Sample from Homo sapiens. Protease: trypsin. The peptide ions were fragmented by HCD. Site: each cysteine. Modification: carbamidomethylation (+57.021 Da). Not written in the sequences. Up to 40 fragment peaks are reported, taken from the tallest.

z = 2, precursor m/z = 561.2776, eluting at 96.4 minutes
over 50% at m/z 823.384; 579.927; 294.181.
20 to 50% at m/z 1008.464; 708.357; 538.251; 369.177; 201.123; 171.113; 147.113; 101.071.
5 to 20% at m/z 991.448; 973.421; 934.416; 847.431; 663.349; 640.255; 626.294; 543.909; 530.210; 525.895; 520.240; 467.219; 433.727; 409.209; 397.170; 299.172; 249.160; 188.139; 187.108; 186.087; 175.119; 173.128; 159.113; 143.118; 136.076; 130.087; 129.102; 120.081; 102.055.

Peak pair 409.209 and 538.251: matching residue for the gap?
Spacing 129.042 -> glutamate (E), residue mass 129.043.

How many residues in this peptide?
Number of residues: 10.

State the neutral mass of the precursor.
Applying (m/z − 1.00728) × 2 yields 1120.541 Da.

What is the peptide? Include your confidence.
1) LGQN(+0.98)GIEDFK (secure)

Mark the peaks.
y7	823.384
y2	294.181
imm Q	101.071
y9	1008.464
b2	171.113
y4	538.251
y6	708.357
y1	147.113
y8-18^2	467.219
y3	409.209
y1-18	129.102
imm F	120.081
y8-17	934.416
a2	143.118
y1-17	130.087
b3	299.172
y4-18	520.240
internal GQ	186.087
b4-17	397.170
imm E	102.055

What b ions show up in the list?
b2 and b3.

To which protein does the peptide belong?
Serine/threonine-protein kinase MRCK alpha (CDC42BPA, Q5VT25), residues 329 to 338 (shared; other genes: 1).

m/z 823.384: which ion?
For m/z 823.384, the assignment is y7: the last 7 residues (NGIEDFK), charge 1+.

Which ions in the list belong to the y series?
y1, y2, y3, y4, y6, y7 and y9.